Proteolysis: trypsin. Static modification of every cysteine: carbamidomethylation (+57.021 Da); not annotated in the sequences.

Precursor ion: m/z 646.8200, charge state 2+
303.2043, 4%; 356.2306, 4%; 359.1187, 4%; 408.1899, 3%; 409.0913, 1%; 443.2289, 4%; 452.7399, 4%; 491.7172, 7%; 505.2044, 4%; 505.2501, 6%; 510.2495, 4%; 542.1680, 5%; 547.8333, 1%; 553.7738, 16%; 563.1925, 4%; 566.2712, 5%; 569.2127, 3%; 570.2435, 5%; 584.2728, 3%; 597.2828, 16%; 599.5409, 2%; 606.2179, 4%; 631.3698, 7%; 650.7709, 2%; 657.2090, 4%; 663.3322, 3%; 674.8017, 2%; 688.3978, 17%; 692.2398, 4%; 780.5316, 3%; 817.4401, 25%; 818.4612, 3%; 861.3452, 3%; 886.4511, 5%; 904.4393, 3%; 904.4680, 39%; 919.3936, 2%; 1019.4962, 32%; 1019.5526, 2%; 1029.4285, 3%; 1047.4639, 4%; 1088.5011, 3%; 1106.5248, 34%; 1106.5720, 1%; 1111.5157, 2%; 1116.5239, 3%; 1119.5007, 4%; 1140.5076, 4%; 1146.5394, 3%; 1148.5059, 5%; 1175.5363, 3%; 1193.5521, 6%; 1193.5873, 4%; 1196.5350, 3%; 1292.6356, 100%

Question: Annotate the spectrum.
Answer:
* 303.2043 = y3
* 631.3698 = y6
* 688.3978 = y7
* 817.4401 = y8
* 904.4680 = y9
* 452.7399 = y9++
* 1019.4962 = y10
* 510.2495 = y10++
* 1106.5248 = y11
* 553.7738 = y11++
* 1193.5521 = y12
* 597.2828 = y12++
* 919.3936 = b9
* 1047.4639 = b11
* 1146.5394 = b12
* 356.2306 = y4-H2O
* 886.4511 = y9-H2O
* 1088.5011 = y11-H2O
* 1175.5363 = y12-H2O
* 1029.4285 = b11-H2O
* 1292.6356 = precursor

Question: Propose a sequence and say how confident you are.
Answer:
* VSSDSEGEKAGVK, high

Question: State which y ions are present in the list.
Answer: y3, y6, y7, y8, y9, y10, y11 and y12.

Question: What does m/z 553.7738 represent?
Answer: m/z 553.7738 = y11++; the last 11 residues (SDSEGEKAGVK), charge 2+.

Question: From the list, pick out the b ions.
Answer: b9, b11 and b12.